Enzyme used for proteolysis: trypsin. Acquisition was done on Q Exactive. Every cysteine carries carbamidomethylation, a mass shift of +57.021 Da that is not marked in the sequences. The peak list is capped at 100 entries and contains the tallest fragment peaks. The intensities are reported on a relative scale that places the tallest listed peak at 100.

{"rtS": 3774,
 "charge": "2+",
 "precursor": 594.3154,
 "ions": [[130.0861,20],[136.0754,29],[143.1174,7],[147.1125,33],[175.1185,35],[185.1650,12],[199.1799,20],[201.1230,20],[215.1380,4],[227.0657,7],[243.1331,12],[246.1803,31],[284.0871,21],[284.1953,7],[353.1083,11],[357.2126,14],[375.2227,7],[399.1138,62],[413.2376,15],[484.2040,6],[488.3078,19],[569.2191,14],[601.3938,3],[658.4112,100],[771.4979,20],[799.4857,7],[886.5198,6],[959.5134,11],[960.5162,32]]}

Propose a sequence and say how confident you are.
EDGDLGLLEVK
Match confidence: 0.99

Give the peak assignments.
{"147.1125": "y1", "246.1803": "y2", "375.2227": "y3", "488.3078": "y4", "601.3938": "y5", "658.4112": "y6", "771.4979": "y7", "886.5198": "y8", "130.0861": "y1-NH3", "357.2126": "y3-H2O", "227.0657": "b2-H2O", "284.0871": "b3-H2O", "399.1138": "b4-H2O", "569.2191": "b6-H2O", "215.1380": "LE-CO internal", "243.1331": "LE internal", "284.1953": "LGL internal", "413.2376": "GLLE internal"}

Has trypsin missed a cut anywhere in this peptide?
No.

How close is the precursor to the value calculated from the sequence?
Calc. m/z 594.3113, error +6.8 ppm.